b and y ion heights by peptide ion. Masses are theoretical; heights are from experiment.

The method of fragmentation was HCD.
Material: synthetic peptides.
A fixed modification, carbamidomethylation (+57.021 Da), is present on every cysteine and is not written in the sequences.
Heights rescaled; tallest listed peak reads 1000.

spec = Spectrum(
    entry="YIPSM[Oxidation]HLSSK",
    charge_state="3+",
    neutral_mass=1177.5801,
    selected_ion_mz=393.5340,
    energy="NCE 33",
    peaks=[
    (147.113,556,"y1"),
    (234.145,444,"y2"),
    (277.155,222,"b2"),
    (286.164,111,"y5^2+"),
    (321.177,833,"y3"),
    (359.681,111,"y6^2+"),
    (403.197,278,"y7^2+"),
    (434.261,500,"y4"),
    (451.724,1000,"y8^2+"),
    (508.266,167,"y9^2+"),
    (571.320,611,"y5"),
    (718.355,278,"y6"),
    (805.387,722,"y7")
]
)

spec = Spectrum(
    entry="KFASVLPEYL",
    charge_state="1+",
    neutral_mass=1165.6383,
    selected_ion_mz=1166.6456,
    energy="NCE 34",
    peaks=[
    (132.102,30,"y1"),
    (276.171,80,"b2"),
    (295.165,170,"y2"),
    (347.208,180,"b3"),
    (424.208,20,"y3"),
    (434.240,120,"b4"),
    (521.261,520,"y4"),
    (533.308,490,"b5"),
    (634.345,240,"y5"),
    (646.392,1000,"b6"),
    (743.445,50,"b7"),
    (872.488,80,"b8"),
    (1035.551,80,"b9")
]
)

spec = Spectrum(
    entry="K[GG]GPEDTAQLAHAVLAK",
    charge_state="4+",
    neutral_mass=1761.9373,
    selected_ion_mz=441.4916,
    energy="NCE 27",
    peaks=[
    (147.113,440,"y1"),
    (218.150,230,"y2"),
    (263.635,100,"b4^2+"),
    (300.167,810,"b2"),
    (319.703,280,"y6^2+"),
    (321.148,80,"b5^2+"),
    (331.234,200,"y3"),
    (355.221,180,"y7^2+"),
    (371.672,150,"b6^2+"),
    (374.893,70,"y11^3+"),
    (397.219,250,"b3"),
    (411.763,340,"y8^2+"),
    (430.302,140,"y4"),
    (475.793,520,"y9^2+"),
    (488.600,280,"y14^3+"),
    (501.340,310,"y5"),
    (511.311,1000,"y10^2+"),
    (526.262,490,"b4"),
    (561.835,450,"y11^2+"),
    (619.349,520,"y12^2+"),
    (638.398,390,"y6"),
    (641.289,560,"b5"),
    (683.870,190,"y13^2+"),
    (709.436,550,"y7"),
    (716.863,70,"b13^2+"),
    (742.337,310,"b6"),
    (822.520,360,"y8"),
    (950.578,70,"y9")
]
)

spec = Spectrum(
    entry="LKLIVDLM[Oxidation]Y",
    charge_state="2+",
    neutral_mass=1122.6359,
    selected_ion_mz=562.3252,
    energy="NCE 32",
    peaks=[
    (182.081,1000,"y1"),
    (242.186,500,"b2"),
    (329.117,890,"y2"),
    (341.729,50,"b6^2+"),
    (355.270,390,"b3"),
    (398.271,100,"b7^2+"),
    (442.201,200,"y3"),
    (468.354,260,"b4"),
    (471.788,30,"b8^2+"),
    (557.228,100,"y4"),
    (567.423,260,"b5"),
    (656.296,120,"y5"),
    (682.450,420,"b6"),
    (769.380,30,"y6"),
    (795.534,560,"b7"),
    (942.569,200,"b8"),
    (1010.559,30,"y8")
]
)

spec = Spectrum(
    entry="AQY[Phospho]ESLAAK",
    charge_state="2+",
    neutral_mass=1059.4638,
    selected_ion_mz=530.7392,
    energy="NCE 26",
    peaks=[
    (147.113,100,"y1"),
    (200.103,390,"b2"),
    (218.150,140,"y2"),
    (289.187,150,"y3"),
    (402.271,40,"y4"),
    (443.133,110,"b3"),
    (489.303,100,"y5"),
    (495.221,330,"y8^2+"),
    (572.175,30,"b4"),
    (618.346,170,"y6"),
    (659.207,20,"b5"),
    (772.291,30,"b6"),
    (843.328,50,"b7"),
    (861.375,1000,"y7"),
    (914.366,20,"b8")
]
)

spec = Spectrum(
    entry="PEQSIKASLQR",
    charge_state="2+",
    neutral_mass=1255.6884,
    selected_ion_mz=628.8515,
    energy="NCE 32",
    peaks=[
    (175.119,263,"y1"),
    (227.103,474,"b2"),
    (355.161,474,"b3"),
    (416.262,53,"y3"),
    (442.193,316,"b4"),
    (503.294,316,"y4"),
    (515.804,579,"y9^2+"),
    (555.277,105,"b5"),
    (574.331,737,"y5"),
    (580.325,474,"y10^2+"),
    (683.372,53,"b6"),
    (702.426,1000,"y6"),
    (754.409,53,"b7"),
    (815.510,316,"y7"),
    (902.542,737,"y8"),
    (1030.600,316,"y9"),
    (1159.643,105,"y10")
]
)

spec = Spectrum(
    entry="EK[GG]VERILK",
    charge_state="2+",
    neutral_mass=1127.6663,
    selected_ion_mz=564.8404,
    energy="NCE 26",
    peaks=[
    (147.113,830,"y1"),
    (260.197,350,"y2"),
    (372.188,190,"b2"),
    (435.246,340,"b6^2+"),
    (471.256,130,"b3"),
    (491.788,340,"b7^2+"),
    (500.319,400,"y7^2+"),
    (529.382,260,"y4"),
    (658.425,420,"y5"),
    (756.400,180,"b5"),
    (757.493,880,"y6"),
    (869.484,380,"b6"),
    (982.568,1000,"b7")
]
)

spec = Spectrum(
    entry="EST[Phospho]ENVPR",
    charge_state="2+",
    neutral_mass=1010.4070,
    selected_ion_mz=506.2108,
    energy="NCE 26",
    peaks=[
    (175.119,60,"y1"),
    (217.082,50,"b2"),
    (272.172,1000,"y2"),
    (307.666,20,"y5^2+"),
    (371.240,230,"y3"),
    (398.096,10,"b3"),
    (441.689,20,"y7^2+"),
    (485.283,490,"y4"),
    (614.326,200,"y5"),
    (641.181,10,"b5"),
    (740.250,10,"b6"),
    (795.340,40,"y6"),
    (882.372,20,"y7")
]
)

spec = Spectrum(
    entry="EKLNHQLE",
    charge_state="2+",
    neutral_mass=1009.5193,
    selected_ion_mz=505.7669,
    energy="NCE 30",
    peaks=[
    (148.060,1000,"y1"),
    (258.145,145,"b2"),
    (261.145,869,"y2"),
    (371.229,171,"b3"),
    (375.698,566,"b6^2+"),
    (389.203,211,"y3"),
    (432.240,579,"b7^2+"),
    (441.246,526,"y7^2+"),
    (485.272,118,"b4"),
    (526.262,421,"y4"),
    (622.331,460,"b5"),
    (640.305,408,"y5"),
    (750.389,474,"b6"),
    (753.389,829,"y6"),
    (863.473,145,"b7")
]
)

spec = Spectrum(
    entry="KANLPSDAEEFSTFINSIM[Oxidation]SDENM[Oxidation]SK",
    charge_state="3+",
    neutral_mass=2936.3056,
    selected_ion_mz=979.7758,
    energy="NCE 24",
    peaks=[
    (147.113,125,"y1"),
    (234.145,250,"y2"),
    (381.180,188,"y3"),
    (427.266,438,"b4"),
    (487.184,125,"y8^2+"),
    (495.223,250,"y4"),
    (528.254,188,"b10^2+"),
    (587.242,125,"y10^2+"),
    (601.788,250,"b11^2+"),
    (624.266,188,"y5"),
    (644.263,188,"y11^2+"),
    (645.304,125,"b12^2+"),
    (695.828,125,"b13^2+"),
    (700.805,125,"y12^2+"),
    (739.293,188,"y6"),
    (769.362,250,"b14^2+"),
    (797.415,125,"b8"),
    (825.904,312,"b15^2+"),
    (826.325,562,"y7"),
    (882.926,125,"b16^2+"),
    (926.458,688,"b9"),
    (973.360,1000,"y8"),
    (1055.500,250,"b10"),
    (1056.501,250,"b19^2+"),
    (1086.444,250,"y9"),
    (1173.476,438,"y10"),
    (1202.569,562,"b11"),
    (1207.504,125,"y21^2+"),
    (1287.519,875,"y11"),
    (1390.649,188,"b13"),
    (1400.603,250,"y12"),
    (1537.717,312,"b14"),
    (1650.801,250,"b15")
]
)

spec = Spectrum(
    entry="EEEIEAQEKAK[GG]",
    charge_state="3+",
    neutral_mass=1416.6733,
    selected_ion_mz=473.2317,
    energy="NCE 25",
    peaks=[
    (259.092,240,"b2"),
    (261.156,210,"y1"),
    (332.193,210,"y2"),
    (359.198,290,"y5^2+"),
    (388.135,180,"b3"),
    (394.717,280,"y6^2+"),
    (459.238,480,"y7^2+"),
    (460.288,410,"y3"),
    (501.219,100,"b4"),
    (515.780,400,"y8^2+"),
    (580.301,210,"y9^2+"),
    (589.330,1000,"y4"),
    (630.262,180,"b5"),
    (644.823,40,"y10^2+"),
    (701.299,60,"b6"),
    (717.389,390,"y5"),
    (788.426,440,"y6"),
    (917.469,280,"y7")
]
)

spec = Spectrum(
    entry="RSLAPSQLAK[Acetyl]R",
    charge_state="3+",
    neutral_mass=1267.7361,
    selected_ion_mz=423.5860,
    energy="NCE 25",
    peaks=[
    (175.119,60,"y1"),
    (208.634,30,"y3^2+"),
    (214.634,10,"b4^2+"),
    (263.161,90,"b5^2+"),
    (265.176,80,"y4^2+"),
    (306.677,60,"b6^2+"),
    (329.206,10,"y5^2+"),
    (345.224,110,"y2"),
    (357.224,70,"b3"),
    (370.706,20,"b7^2+"),
    (416.262,680,"y3"),
    (421.248,110,"y7^2+"),
    (427.248,30,"b8^2+"),
    (428.262,1000,"b4"),
    (529.346,680,"y4"),
    (612.346,150,"b6"),
    (657.404,140,"y5"),
    (740.405,300,"b7"),
    (744.436,90,"y6"),
    (841.489,10,"y7"),
    (853.489,10,"b8")
]
)